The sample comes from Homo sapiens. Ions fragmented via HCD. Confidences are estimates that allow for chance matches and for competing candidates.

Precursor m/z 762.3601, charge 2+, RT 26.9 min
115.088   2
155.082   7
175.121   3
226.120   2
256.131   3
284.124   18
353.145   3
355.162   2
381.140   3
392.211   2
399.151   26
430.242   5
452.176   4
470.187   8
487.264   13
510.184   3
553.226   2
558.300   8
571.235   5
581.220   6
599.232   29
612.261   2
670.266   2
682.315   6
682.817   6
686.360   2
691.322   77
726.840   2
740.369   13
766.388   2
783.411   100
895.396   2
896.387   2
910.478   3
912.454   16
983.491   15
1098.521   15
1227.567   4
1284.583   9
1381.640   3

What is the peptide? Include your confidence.
AAPGEDAEPQAGPSAR
P(correct): 99%

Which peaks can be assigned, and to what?
175.121  y1
430.242  y4
487.264  y5
558.300  y6
686.360  y7
783.411  y8
392.211  y8++
912.454  y9
983.491  y10
1098.521  y11
1227.567  y12
1284.583  y13
1381.640  y14
691.322  y14++
726.840  y15++
612.261  b7
766.388  y8-NH3
682.315  y14-H2O++
115.088  a2
155.082  PG internal
226.120  PQ internal
256.131  PSA internal
284.124  PGE internal
355.162  EPQ internal
399.151  PGED internal
470.187  PGEDA internal
599.232  PGEDAE internal
682.817  y14-H2O++ iso1

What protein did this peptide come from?
Capping protein, Arp2/3 and myosin-I linker protein 2 (CARMIL2, Q6F5E8), residues 974 to 989.

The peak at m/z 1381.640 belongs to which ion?
The ion observed at m/z 1381.640 is y14. It represents the last 14 residues (PGEDAEPQAGPSAR), charge 1+.

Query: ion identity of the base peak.
What appears at m/z 783.411 is y8, namely the last 8 residues (PQAGPSAR), charge 1+.